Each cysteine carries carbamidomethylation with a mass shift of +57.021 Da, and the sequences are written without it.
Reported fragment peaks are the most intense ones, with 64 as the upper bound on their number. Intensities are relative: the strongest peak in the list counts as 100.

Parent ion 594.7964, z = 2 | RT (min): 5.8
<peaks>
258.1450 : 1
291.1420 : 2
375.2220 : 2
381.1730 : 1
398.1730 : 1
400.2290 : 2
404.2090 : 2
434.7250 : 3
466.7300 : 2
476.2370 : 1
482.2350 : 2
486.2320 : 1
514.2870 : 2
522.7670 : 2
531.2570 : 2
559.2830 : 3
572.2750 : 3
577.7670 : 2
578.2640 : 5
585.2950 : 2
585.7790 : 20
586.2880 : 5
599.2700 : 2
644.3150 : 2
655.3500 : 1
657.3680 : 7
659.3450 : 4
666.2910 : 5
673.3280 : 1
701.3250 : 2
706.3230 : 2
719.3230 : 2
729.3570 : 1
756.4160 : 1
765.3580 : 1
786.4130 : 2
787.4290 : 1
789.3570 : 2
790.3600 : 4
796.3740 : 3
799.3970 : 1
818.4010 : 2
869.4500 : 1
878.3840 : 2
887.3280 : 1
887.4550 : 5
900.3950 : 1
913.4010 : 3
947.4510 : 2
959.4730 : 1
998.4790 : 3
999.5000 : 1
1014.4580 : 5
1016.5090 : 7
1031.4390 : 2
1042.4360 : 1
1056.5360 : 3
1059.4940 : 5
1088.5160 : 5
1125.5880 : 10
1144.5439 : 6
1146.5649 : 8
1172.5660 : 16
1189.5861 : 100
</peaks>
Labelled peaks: 400.2290 (y3 +PQR), 657.3680 (y5 +KE), 786.4130 (y6 +E), 887.4550 (y7 +T), 1016.5090 (y8 +E), 559.2830 (y9^2 +T), 789.3570 (b7), 1014.4580 (b9 +PQ), 869.4500 (y7-18), 998.4790 (y8-18), 586.2880 (precursor-17^2)
ID: ATETEKEPQR (fairly confident)
Calculated monoisotopic mass: 1187.5782 Da; Species: Mus musculus; Neutral mass: 1187.578 Da; Order not fixed by the main ion series: K6-E7, P8-Q9

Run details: Taxonomy: Mus musculus. Camk2a+ excitatory neurons in mice were labelled in vivo with a cell-type-specific BONCAT tool (mutant PheRS expressed under Camk2a-Cre), brain regions were dissected, and labelled nascent proteins were enriched and analysed by LC-MS. These runs compare cortex from a BONCAT transgenic mouse with a wild-type background control to identify labelled neuronal proteins. Peptides were produced with trypsin as the protease. Tandem mass spectra were obtained on timsTOF Pro.